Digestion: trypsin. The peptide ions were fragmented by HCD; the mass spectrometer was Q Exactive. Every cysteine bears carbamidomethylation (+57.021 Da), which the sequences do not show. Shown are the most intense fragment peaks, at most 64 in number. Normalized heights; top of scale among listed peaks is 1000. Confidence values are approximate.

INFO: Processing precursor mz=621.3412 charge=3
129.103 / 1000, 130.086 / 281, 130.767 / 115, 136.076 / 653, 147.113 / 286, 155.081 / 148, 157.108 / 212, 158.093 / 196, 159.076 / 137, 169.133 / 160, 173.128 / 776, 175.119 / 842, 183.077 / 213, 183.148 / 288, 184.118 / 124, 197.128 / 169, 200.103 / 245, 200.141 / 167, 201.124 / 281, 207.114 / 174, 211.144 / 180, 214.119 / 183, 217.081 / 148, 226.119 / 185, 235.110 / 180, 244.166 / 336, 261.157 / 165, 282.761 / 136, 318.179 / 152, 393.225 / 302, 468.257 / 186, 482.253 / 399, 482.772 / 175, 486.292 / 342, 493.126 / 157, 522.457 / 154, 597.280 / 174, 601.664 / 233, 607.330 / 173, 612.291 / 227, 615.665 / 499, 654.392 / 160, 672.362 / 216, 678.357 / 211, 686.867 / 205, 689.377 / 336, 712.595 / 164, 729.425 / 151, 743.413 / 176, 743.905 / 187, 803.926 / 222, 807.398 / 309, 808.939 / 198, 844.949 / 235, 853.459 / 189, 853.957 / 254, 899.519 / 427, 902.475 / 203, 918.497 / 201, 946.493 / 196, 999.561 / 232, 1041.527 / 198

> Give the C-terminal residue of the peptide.
Arginine, written R.

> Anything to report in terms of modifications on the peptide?
No, none to report.

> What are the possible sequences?
RVTYTGERPIQALMAR
Confidence in the match: very strong
Runners-up: none

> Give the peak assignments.
- 136.076: imm Y
- 157.108: y1-18
- 158.093: y1-17
- 175.119: y1
- 393.225: y7-17^2
- 482.253: b8^2
- 615.665: prec-17^3
- 672.362: y6-17
- 678.357: b6
- 686.867: b12^2
- 689.377: y6
- 743.413: b13^2
- 803.926: y14^2
- 807.398: b7
- 808.939: b14^2
- 844.949: y15-17^2
- 853.459: y15^2
- 853.957: y15^2 isotope
- 899.519: y8

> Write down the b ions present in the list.
b6, b7, b8, b12, b13 and b14.